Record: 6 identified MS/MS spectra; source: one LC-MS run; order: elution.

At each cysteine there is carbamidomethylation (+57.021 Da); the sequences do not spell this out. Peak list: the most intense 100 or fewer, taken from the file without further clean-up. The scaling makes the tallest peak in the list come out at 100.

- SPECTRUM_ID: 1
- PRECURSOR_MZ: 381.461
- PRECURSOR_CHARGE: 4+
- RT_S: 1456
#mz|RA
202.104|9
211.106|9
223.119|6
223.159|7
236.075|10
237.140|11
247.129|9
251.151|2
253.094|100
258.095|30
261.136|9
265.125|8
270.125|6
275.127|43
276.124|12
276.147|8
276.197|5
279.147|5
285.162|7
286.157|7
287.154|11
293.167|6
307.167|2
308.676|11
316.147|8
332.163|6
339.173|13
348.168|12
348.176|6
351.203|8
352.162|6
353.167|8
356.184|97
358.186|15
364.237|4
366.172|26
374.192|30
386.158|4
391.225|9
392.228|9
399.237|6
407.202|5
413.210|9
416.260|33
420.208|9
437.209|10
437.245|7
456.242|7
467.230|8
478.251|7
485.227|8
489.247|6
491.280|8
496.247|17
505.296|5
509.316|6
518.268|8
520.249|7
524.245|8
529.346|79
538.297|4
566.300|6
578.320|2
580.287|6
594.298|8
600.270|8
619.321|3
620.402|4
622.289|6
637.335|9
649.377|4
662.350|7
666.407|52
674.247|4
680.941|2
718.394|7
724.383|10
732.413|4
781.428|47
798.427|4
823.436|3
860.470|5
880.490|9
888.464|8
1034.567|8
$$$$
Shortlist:
* HHVPATVDHIIQR [0.99]
Fragment annotation: 416.260 [y3], 529.346 [y4], 666.407 [y5], 781.428 [y6], 391.225 [y6²⁺], 880.490 [y7], 491.280 [y8²⁺], 275.127 [b2], 374.192 [b3], 332.163 [b9³⁺], 399.237 [y3-NH3], 649.377 [y5-NH3], 1034.567 [y9-H2O], 356.184 [b3-H2O], 724.383 [b7-H2O], 420.208 [b8-H2O²⁺], 247.129 [a2], 251.151 [internal-HI], 253.094 [internal-DH], 352.162 [internal-VDH]

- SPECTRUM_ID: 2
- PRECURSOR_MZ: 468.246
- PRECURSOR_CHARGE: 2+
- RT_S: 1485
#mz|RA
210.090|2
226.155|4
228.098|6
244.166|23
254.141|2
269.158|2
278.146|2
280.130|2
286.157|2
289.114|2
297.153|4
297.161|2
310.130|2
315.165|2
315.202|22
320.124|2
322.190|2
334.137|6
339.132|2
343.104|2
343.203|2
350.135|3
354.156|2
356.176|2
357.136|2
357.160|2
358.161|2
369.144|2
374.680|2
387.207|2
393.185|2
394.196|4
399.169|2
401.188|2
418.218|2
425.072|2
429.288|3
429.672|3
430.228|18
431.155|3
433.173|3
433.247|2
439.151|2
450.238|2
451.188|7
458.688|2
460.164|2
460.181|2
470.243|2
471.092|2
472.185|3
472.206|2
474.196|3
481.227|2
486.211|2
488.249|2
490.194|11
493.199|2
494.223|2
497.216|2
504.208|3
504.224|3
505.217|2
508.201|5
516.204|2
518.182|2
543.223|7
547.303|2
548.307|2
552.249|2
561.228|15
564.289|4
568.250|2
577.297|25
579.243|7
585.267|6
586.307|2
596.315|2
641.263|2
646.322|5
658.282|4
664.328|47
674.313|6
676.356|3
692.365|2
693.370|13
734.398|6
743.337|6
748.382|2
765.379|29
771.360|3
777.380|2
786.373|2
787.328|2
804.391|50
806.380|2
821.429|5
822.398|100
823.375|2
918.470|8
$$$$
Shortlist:
* LGTSFDAPK [0.99]
Fragment annotation: 244.166 [y2], 315.202 [y3], 430.228 [y4], 577.297 [y5], 664.328 [y6], 765.379 [y7], 822.398 [y8], 226.155 [y2-H2O], 646.322 [y6-H2O], 374.680 [y7-NH3²⁺], 804.391 [y8-H2O], 488.249 [b5-H2O], 674.313 [b7-H2O], 771.360 [b8-H2O], 334.137 [internal-FDA], 350.135 [internal-SFD]

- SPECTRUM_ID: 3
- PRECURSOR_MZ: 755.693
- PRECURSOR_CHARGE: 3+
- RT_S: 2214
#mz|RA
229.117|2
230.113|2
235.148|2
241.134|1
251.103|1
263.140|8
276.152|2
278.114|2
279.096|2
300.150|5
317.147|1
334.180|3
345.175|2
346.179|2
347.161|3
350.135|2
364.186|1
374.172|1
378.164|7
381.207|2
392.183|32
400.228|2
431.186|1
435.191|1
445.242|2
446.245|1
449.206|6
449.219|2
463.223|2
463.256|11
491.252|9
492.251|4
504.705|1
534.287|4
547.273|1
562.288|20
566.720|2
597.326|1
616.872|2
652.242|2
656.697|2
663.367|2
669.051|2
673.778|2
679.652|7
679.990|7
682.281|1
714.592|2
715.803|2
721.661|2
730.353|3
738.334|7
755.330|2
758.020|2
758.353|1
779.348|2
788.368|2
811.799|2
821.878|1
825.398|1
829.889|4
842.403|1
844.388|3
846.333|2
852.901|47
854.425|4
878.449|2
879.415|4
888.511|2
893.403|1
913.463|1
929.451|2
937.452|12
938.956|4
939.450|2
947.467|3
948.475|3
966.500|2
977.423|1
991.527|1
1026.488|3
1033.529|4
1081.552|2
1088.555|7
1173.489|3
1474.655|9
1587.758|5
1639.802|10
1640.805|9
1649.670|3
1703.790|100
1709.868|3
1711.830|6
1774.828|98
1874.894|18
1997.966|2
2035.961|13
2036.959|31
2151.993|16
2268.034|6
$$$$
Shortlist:
* LDYVAPM[Oxidation]NQEHAFCLAIEK [0.90]
Fragment annotation: 276.152 [y2], 1088.555 [y9], 730.353 [y12²⁺], 1703.790 [y14], 1774.828 [y15], 937.452 [y16²⁺], 2036.959 [y17], 2151.993 [y18], 229.117 [b2], 392.183 [b3], 491.252 [b4], 562.288 [b5], 1639.802 [y14-CH4SO], 374.172 [b3-H2O], 788.368 [b7-H2O], 364.186 [a3], 463.256 [a4], 251.103 [internal-DY-CO], 263.140 [internal-YV], 279.096 [internal-DY], 378.164 [internal-DYV], 449.206 [internal-DYVA], 492.251 [b4+i], 1640.805 [y14-CH4SO+i]

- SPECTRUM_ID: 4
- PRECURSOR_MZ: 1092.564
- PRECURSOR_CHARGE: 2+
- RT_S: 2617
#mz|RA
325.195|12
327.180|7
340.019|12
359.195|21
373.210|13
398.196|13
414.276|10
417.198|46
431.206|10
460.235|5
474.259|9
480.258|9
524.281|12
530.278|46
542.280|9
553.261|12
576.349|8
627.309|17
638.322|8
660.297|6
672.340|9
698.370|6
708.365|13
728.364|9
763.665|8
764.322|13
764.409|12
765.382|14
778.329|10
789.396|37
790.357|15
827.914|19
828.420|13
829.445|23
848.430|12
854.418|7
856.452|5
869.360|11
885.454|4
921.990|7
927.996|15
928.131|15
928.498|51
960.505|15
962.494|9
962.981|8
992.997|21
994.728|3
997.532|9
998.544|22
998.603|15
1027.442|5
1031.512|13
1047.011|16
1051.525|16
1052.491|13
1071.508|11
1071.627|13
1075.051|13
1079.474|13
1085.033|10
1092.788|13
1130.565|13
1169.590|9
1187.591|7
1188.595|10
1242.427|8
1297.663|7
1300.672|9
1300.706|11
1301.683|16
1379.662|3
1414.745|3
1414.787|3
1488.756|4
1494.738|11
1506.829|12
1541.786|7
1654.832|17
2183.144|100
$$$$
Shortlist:
* VTTDLPAWLGNQVSLETPDK [0.90]
Fragment annotation: 359.195 [y3], 460.235 [y4], 789.396 [y7], 1130.565 [y10], 1187.591 [y11], 1300.672 [y12], 1654.832 [y15], 827.914 [y15²⁺], 417.198 [b4], 530.278 [b5], 698.370 [b7], 997.532 [b9], 1169.590 [y11-H2O], 828.420 [y15²⁺+i], 1188.595 [y11+i]

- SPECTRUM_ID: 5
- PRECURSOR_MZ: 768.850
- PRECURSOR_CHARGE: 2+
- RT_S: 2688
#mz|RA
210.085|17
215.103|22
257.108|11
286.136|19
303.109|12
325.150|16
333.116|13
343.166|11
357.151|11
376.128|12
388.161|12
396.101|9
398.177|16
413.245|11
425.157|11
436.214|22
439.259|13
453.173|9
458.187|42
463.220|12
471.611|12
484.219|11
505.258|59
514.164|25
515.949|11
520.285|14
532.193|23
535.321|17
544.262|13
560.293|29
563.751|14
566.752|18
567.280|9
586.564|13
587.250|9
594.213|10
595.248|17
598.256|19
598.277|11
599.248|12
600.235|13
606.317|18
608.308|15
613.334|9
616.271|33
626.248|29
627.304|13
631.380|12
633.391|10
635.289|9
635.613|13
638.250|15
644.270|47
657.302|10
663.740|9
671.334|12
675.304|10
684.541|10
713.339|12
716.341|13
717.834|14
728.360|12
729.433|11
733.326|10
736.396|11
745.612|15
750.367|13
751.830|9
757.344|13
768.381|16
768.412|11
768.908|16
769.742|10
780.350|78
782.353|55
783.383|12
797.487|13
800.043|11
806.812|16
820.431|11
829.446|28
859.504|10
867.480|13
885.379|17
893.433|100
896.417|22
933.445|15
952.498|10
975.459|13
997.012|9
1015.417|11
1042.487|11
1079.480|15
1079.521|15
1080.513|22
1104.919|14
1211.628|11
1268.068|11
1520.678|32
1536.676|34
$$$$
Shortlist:
* DLNDWLQM[Oxidation]AMQR [0.90]
Fragment annotation: 505.258 [y4], 780.350 [y6], 893.433 [y7], 1079.521 [y8], 343.166 [b3], 458.187 [b4], 644.270 [b5], 757.344 [b6], 325.150 [b3-H2O], 626.248 [b5-H2O], 1015.417 [b8-NH3], 616.271 [a5]

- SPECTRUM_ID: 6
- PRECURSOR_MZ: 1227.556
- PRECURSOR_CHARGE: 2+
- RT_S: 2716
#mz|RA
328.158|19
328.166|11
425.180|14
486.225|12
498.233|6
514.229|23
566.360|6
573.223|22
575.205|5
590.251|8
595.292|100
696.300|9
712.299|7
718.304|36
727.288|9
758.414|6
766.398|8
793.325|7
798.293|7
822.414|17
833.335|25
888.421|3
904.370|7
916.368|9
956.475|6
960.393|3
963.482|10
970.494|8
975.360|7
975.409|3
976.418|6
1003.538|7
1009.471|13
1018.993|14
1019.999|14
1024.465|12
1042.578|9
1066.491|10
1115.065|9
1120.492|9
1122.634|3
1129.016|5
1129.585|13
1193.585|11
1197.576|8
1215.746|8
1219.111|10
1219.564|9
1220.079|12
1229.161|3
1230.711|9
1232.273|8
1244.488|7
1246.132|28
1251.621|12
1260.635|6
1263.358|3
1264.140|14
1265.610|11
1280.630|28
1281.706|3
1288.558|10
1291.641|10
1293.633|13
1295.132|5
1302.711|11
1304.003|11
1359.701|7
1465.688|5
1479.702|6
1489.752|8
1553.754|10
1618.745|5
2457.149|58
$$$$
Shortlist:
* QAQMMQDAAGPMAGLMGGLPGM[Oxidation]KF [0.90]
Fragment annotation: 498.233 [y4], 595.292 [y5], 822.414 [y8], 1479.702 [y15], 328.158 [b3], 590.251 [b5], 718.304 [b6], 833.335 [b7], 904.370 [b8], 975.409 [b9], 573.223 [b5-NH3]

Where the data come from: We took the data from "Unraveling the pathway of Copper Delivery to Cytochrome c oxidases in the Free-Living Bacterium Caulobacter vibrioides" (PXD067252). Taxonomy: Caulobacter vibrioides NA1000. Sample conditions: strain: NA1000; material: whole cells. Protease for the digest: trypsin. Spectra were acquired on timsTOF Pro.